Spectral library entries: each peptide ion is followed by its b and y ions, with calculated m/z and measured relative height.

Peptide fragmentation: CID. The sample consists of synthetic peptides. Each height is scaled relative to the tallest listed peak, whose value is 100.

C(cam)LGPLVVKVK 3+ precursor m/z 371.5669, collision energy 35
147.113/2 y1
237.176/7 y4++
246.181/25 y2
274.122/7 b2
286.710/6 y5++
331.143/2 b3
343.252/2 y6++
374.276/2 y3
391.779/7 y7++
420.289/100 y8++
428.196/4 b4
473.345/31 y4
476.831/12 y9++
483.794/3 b9++
541.280/18 b5
572.413/10 y5
640.349/4 b6
685.497/2 y6

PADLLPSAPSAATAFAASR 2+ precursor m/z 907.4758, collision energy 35
284.124/9 b3
397.208/10 b4
510.292/20 b5
652.833/4 y14++
709.375/3 y15++
765.414/8 b8
794.416/1 y8
1049.537/31 y11
1120.575/3 y12
1207.607/3 y13
1304.659/100 y14
1417.743/4 y15

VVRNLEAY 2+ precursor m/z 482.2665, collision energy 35
182.081/65 y1
199.144/5 b2
253.118/55 y2
355.245/6 b3
356.211/5 b6++
382.161/9 y3
383.198/7 y6++
391.730/33 b7++
469.288/2 b4
582.372/18 b5
609.288/3 y5
711.415/100 b6
765.389/17 y6
782.452/96 b7

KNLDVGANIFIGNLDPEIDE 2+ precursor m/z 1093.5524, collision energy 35
356.229/2 b3
376.171/3 y3
471.256/7 b4
570.325/20 b5
602.267/97 y5
627.346/4 b6
698.383/12 b7
717.294/22 y6
792.923/2 b15++
812.426/9 b8
830.378/7 y7
841.449/1 b16++
905.970/9 b17++
925.510/53 b9
944.421/7 y8
962.512/43 b18++
1001.442/61 y9
1020.026/27 b19++
1072.579/37 b10
1114.526/26 y10
1185.663/100 b11
1242.684/10 b12
1261.595/38 y11
1356.727/13 b13
1374.679/6 y12
1469.811/37 b14
1488.722/6 y13
1559.759/2 y14
1584.838/90 b15
1616.780/11 y15
1715.849/4 y16
1810.933/2 b17
1830.876/1 y17

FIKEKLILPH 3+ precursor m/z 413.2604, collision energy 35
156.077/23 y1
240.152/7 y4++
253.130/35 y2
261.160/17 b2
296.694/23 y5++
323.700/14 b5++
360.742/9 y6++
366.214/56 y3
380.242/32 b6++
389.255/6 b3
425.263/3 y7++
436.784/10 b7++
479.298/39 y4
489.311/100 y8++
493.326/6 b8++
518.297/12 b4
541.852/9 b9++
545.853/18 y9++
592.382/12 y5
646.392/24 b5
720.477/2 y6
759.476/3 b6
849.519/3 y7